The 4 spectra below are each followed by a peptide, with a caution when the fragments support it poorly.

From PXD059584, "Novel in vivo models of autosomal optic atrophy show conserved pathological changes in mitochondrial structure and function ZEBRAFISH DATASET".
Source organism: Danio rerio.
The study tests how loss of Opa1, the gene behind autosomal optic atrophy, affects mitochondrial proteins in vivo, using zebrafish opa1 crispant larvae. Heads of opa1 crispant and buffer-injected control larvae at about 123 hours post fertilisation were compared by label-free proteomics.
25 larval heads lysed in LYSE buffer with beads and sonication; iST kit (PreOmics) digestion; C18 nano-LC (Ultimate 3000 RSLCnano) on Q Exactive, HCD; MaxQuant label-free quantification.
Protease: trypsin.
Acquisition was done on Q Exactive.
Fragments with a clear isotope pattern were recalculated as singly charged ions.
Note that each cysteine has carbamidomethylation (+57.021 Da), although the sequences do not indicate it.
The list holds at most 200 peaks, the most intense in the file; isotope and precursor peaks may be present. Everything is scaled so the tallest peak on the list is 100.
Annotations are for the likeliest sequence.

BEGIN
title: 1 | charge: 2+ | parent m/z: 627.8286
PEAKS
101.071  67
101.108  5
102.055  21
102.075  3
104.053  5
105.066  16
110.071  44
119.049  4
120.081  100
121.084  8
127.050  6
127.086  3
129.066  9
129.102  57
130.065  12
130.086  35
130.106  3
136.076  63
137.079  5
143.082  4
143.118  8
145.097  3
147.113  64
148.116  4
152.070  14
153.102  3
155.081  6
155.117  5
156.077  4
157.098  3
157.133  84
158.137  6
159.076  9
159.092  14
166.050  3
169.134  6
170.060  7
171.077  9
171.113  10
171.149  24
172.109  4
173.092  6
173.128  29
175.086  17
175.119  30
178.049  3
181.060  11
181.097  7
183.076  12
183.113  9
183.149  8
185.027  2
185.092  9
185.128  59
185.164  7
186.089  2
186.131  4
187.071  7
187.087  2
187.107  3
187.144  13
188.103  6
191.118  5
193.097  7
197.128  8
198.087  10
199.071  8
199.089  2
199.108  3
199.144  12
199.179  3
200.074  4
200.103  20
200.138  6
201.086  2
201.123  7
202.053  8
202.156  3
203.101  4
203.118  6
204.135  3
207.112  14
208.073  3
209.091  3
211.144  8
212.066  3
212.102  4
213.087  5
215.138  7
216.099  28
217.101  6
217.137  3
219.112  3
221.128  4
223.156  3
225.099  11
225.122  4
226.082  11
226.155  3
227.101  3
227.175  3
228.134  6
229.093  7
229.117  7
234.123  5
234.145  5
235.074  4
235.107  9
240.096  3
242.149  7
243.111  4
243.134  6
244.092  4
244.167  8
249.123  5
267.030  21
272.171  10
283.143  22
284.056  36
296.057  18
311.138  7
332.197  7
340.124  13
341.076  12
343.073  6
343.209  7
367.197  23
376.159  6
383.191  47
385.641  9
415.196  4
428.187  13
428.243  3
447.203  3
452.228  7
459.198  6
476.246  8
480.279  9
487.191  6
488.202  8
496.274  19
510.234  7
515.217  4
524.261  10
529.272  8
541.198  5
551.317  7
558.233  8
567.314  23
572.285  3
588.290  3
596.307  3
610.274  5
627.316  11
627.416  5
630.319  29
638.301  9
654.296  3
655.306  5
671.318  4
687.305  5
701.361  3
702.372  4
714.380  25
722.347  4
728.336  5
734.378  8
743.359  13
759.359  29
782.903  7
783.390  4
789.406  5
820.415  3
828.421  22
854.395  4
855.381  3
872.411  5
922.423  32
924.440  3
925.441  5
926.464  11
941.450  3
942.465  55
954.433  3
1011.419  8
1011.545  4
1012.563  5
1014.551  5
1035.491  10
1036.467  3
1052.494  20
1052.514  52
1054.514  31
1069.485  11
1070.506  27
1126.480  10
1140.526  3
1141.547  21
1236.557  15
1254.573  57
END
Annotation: no assignments
Potential peptides: none found
Neutral mass: 1253.643 Da

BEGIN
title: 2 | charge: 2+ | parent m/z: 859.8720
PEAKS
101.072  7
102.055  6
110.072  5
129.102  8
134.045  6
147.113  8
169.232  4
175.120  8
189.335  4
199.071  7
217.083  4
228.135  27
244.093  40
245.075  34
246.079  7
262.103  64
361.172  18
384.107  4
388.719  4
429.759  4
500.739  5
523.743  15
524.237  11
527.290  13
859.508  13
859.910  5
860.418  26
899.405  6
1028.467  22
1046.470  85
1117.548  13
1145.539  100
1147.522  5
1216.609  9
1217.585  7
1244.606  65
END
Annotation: no assignments
Potential peptides: not identified
Neutral mass: 1717.729 Da

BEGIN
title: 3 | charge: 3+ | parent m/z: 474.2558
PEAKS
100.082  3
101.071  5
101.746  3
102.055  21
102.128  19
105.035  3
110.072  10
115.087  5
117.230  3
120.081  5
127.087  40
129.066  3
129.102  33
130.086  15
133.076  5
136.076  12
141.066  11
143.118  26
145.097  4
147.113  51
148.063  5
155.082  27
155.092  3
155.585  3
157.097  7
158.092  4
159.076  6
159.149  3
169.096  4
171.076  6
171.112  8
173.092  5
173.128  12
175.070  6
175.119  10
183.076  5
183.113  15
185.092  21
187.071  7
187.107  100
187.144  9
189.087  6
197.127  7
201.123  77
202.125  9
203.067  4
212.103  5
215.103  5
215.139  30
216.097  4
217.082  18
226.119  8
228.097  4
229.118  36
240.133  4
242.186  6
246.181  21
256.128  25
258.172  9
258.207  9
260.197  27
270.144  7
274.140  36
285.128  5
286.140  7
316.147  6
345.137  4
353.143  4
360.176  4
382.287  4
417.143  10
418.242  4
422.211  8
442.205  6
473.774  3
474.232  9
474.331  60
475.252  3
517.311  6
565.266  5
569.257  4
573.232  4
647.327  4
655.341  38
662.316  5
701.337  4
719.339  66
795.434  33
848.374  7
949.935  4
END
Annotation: no assignments
Potential peptides: no confident match
Neutral mass: 1419.746 Da

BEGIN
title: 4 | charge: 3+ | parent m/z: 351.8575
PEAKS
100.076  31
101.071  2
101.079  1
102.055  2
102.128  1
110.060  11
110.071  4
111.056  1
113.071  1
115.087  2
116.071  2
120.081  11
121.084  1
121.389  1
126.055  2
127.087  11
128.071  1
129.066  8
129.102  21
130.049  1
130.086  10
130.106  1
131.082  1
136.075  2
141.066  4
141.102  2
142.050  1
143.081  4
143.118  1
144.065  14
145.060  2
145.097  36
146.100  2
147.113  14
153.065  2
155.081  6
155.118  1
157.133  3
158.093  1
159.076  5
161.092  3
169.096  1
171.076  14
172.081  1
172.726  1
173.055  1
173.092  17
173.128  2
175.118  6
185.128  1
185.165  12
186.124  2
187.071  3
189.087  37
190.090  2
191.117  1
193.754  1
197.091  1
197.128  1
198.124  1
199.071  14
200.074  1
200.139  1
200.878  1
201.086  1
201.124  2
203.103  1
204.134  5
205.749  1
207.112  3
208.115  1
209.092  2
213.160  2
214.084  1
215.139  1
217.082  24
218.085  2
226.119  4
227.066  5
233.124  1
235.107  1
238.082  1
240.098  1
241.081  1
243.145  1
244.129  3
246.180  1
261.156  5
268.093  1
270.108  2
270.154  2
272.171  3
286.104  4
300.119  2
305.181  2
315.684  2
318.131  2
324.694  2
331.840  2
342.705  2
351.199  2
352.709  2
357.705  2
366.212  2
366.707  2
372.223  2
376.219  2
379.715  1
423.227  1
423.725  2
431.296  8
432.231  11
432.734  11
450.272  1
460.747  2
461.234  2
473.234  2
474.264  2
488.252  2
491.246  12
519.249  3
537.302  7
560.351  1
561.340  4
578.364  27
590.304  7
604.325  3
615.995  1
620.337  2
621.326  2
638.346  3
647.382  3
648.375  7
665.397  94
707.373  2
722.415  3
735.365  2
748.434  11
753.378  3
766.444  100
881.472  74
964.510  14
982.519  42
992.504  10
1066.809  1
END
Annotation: no assignments
Potential peptides: unknown
Neutral mass: 1052.551 Da